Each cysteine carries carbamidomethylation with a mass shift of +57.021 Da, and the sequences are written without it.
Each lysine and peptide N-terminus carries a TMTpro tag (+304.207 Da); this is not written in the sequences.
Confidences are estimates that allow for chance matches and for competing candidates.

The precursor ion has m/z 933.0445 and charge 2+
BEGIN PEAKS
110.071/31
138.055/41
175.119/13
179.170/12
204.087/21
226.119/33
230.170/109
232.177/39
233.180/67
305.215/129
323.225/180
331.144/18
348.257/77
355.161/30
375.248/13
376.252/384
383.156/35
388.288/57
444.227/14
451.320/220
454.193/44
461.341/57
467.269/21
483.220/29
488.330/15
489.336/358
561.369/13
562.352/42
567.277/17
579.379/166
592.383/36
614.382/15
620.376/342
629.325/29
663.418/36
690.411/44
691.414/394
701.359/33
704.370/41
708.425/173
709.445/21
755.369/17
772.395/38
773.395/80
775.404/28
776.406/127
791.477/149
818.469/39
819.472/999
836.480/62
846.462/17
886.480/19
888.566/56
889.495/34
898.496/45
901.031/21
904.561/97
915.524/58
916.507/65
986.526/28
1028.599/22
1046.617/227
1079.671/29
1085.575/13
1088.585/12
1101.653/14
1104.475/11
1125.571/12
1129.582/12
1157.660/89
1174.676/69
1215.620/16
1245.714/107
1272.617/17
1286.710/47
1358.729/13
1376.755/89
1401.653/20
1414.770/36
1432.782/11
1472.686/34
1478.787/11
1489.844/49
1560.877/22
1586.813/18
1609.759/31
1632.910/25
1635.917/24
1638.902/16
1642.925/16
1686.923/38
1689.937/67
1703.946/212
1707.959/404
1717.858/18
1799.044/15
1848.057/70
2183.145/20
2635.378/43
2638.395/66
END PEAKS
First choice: AIMAQLPQEQK
Posterior probability: 99%
Close rivals: -
Modified residues: only the fixed ones | Molecular formula: C70[13C]14H143N17[15N]4O23S | Protein match: Catenin alpha-1 (Ctnna1, Q5U302) | Position in protein: 687-697 | Measured neutral mass: 1864.074 Da
Assigned peaks: 451.320 y1 +K, 579.379 y2 +Q, 708.425 y3 +E, 836.480 y4 +Q, 467.269 y5^2 +P, 1046.617 y6 +L, 1174.676 y7 +Q, 1245.714 y8 +A, 1376.755 y9 +M, 1489.844 y10 +I, 376.252 b1 +A, 489.336 b2 +I, 620.376 b3 +M, 691.414 b4 +A, 819.472 b5 +Q, 1157.660 b8 +LPQ, 1286.710 b9 +E, 1414.770 b10 +Q, 561.369 y2-H2O, 562.352 y2-NH3, 690.411 y3-H2O, 818.469 y4-H2O, 916.507 y5-NH3, 1028.599 y6-H2O, 915.524 b6-NH3, 348.257 a1, 461.341 a2, 592.383 a3, 663.418 a4, 791.477 a5, 226.119 PQ internal, 331.144 MAQ internal, 355.161 PQE internal, 444.227 IMAQ internal, 483.220 PQEQ internal, 305.215 intact tag

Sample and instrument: The sample is from Rattus norvegicus. Recorded for this sample: material: hippocampus; time: aged (70 weeks old at start); tmt mix: ethanol gavage and water gavage rats; fraction: 9. Cleavage enzyme: trypsin. Mass spectrometer used: Q Exactive HF.